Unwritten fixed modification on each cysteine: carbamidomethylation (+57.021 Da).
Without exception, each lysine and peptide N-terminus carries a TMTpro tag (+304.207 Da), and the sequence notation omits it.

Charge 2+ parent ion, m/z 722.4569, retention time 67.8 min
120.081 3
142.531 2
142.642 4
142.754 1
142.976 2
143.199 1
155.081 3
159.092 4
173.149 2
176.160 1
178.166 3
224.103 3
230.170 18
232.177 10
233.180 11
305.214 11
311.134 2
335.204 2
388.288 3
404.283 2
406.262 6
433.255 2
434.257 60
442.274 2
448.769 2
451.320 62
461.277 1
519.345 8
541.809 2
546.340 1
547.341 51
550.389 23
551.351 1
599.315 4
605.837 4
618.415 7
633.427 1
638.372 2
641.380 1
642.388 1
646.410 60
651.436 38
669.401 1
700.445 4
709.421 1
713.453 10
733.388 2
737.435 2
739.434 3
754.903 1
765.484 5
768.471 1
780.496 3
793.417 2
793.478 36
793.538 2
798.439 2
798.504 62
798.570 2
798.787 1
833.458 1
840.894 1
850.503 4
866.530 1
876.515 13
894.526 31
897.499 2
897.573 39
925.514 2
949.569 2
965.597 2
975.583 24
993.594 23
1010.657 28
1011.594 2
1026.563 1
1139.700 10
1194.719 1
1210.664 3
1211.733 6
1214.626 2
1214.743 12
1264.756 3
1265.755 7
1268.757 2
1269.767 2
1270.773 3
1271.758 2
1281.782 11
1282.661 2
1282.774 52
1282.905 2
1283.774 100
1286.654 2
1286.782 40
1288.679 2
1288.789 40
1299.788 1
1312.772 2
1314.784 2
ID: EIVFTVK
P(correct): 99%
Modifications: only the fixed ones; Theoretical neutral mass: 1442.8994 Da; Matched intensity: 58%; Bond coverage: 6 of 6; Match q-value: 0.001; Protein match: Lathosterol oxidase (Sc5d, O88822); Residues: 76-82; Organism: Mus musculus; Order not shown by the fragments: none
Assigned peaks: 451.320 (y1), 798.504 (y4), 434.257 (b1), 646.410 (b3), 547.341 (b2), 897.573 (y5), 651.436 (y3), 793.478 (b4), 894.526 (b5), 1010.657 (y6), 975.583 (b6-H2O), 550.389 (y2), 993.594 (b6), 876.515 (b5-H2O), 305.214 (intact tag), 713.453 (p-H2O++), 519.345 (a2), 618.415 (a3), 406.262 (a1), 765.484 (a4), 780.496 (y4-H2O), 120.081 (F immonium), 965.597 (a6), 866.530 (a5), 461.277 (internal IVFT), 633.427 (y3-H2O)

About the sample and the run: The biological source of the sample is Mus musculus. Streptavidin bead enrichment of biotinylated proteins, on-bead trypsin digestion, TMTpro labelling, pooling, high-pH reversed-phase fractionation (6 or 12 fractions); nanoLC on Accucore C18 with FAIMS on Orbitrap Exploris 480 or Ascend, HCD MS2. Recorded for this sample: extract: streptavidin-enriched biotinylated proteins; fraction: fraction 8. Proteins were digested with trypsin. MS2 fragmentation method: HCD.